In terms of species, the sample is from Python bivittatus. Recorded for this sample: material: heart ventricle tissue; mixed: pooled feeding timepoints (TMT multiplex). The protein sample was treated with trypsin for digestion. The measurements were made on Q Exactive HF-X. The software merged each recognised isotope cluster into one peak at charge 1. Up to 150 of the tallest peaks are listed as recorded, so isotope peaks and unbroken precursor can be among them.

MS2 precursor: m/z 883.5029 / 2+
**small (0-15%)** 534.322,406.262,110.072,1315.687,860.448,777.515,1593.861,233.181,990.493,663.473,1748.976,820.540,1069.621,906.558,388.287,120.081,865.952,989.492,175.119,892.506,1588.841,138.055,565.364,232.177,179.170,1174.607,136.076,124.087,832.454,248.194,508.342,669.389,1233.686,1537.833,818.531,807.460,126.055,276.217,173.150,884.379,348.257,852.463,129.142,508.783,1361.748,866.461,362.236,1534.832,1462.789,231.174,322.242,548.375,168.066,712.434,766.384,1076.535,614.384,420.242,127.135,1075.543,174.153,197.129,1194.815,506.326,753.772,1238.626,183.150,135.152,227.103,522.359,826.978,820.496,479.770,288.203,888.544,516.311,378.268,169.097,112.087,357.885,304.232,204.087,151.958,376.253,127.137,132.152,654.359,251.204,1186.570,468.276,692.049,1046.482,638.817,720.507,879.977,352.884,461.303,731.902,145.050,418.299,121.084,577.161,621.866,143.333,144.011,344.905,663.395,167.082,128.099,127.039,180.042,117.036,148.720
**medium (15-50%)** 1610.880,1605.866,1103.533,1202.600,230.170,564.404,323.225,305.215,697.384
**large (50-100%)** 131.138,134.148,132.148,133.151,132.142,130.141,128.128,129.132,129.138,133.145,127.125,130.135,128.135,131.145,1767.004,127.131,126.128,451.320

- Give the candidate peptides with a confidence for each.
    [TMTpro]-TQYYENVIK[TMTpro], 99%

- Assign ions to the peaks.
  451.320	y1
564.404	y2
663.473	y3
777.515	y4
906.558	y5
1069.621	y6
406.262	b1
534.322	b2
697.384	b3
860.448	b4
989.492	b5
1103.533	b6
1202.600	b7
1315.687	b8
888.544	y5-H2O
516.311	b2-H2O
378.268	a1
506.326	a2
669.389	a3
832.454	a4
1075.543	a6
1174.607	a7
136.076	imm. Y
305.215	cleaved tag
126.128	reporter
127.125	reporter
127.131	reporter
127.135	reporter
127.137	reporter
128.128	reporter
128.135	reporter
129.132	reporter
129.138	reporter
129.142	reporter
130.135	reporter
130.141	reporter
131.138	reporter
131.145	reporter
132.142	reporter
132.148	reporter
132.152	reporter
133.145	reporter
133.151	reporter
134.148	reporter
135.152	reporter

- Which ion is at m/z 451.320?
  The peak at m/z 451.320 belongs to y1, i.e. the last residue (K), charge 1+.

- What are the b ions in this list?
  b1, b2, b3, b4, b5, b6, b7 and b8.